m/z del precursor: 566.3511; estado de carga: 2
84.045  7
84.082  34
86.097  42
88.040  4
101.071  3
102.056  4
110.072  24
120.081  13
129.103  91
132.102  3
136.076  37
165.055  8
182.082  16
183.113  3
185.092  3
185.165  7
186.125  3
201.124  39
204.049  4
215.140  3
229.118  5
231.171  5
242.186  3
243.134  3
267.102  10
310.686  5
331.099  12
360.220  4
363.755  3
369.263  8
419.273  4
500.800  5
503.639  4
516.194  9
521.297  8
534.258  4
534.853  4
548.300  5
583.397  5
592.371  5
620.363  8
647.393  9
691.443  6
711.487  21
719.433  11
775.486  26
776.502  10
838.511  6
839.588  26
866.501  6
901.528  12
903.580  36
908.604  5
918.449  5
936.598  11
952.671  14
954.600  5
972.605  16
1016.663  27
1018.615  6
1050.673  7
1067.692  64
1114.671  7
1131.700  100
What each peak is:
y1 +L	132.102
y2 +V	231.171
y5 +RIM[Oxidation]	647.393
y6 +K	775.486
y7 +K	903.580
y8 +L	1016.663
b2 +DL	229.118
b7	901.528
b8(2+) +V	500.800
y5-CH4SO	583.397
y6-CH4SO	711.487
y7-CH4SO	839.588
y8-CH4SO	952.671
b8-CH4SO	936.598
a1	88.040
a2	201.124
immonium K-NH3	84.082
immonium L/I	86.097
Leading candidate: DLKKRIM[Oxidation]VL
Probability: 99%
PTMs: oxidation on M7
Share of listed intensity explained: 36%
Bond coverage: 6 of 8
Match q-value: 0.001
Protein match: Syntaxin-binding protein 4 (STXBP4, Q6ZWJ1)
Protein positions: 401-409
Protein's organism: Homo sapiens
Residues whose order the peaks leave open: R5-M7

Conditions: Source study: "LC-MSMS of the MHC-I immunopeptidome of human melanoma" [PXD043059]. Origin (species): Homo sapiens. Experimental condition: extract: MHC class I immunoprecipitated peptides. The samples were not digested with a protease. Mass spectrometer: orbitrap.